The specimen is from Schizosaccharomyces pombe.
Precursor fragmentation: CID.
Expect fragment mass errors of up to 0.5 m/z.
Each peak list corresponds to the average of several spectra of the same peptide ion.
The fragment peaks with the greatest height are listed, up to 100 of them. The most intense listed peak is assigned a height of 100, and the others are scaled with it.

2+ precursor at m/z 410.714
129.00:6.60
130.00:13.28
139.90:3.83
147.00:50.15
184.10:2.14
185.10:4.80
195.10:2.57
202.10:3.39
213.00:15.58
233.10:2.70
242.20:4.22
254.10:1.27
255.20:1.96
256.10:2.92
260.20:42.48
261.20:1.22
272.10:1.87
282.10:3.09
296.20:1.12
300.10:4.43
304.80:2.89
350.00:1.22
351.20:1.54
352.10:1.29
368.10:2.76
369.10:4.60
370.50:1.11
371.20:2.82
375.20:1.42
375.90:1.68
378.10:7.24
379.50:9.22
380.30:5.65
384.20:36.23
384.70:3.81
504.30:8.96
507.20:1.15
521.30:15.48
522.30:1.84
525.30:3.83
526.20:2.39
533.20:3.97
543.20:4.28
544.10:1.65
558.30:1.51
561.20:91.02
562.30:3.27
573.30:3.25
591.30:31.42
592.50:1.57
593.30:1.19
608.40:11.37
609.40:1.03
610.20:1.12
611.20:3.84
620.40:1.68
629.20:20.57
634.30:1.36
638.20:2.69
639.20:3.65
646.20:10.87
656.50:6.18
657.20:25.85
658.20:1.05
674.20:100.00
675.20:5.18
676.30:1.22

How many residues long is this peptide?
7 residues in total.

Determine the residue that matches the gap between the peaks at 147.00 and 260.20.
With a residue mass of 113.08, leucine or isoleucine (L/I) matches the gap of 113.20.

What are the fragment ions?
| m/z | ion |
|---|---|
| 147.00 | y1 +K |
| 260.20 | y2 +I |
| 521.30 | y4 +NF |
| 608.40 | y5 +S |
| 213.00 | b2 +E(pyro)T |
| 300.10 | b3 +S |
| 561.20 | b5 +NF |
| 674.20 | b6 +I |
| 129.00 | y1-H2O |
| 130.00 | y1-NH3 |
| 242.20 | y2-H2O |
| 504.30 | y4-NH3 |
| 591.30 | y5-NH3 |
| 195.10 | b2-H2O |
| 282.10 | b3-H2O |
| 543.20 | b5-H2O |
| 657.20 | b6-NH3 |
| 185.10 | a2 |
| 533.20 | a5 |
| 646.20 | a6 |
| 522.30 | y4 isotope |
| 562.30 | b5 isotope |
| 609.40 | y5 isotope |
| 658.20 | b6-NH3 isotope |
| 675.20 | b6 isotope |

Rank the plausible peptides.
E(pyro)TSNFIK [0.95]

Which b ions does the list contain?
b2, b3, b5 and b6.

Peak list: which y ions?
y1, y2, y4 and y5.

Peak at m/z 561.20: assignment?
Ion b5 is the peak at m/z 561.20: the first 5 residues (ETSNF), charge 1+.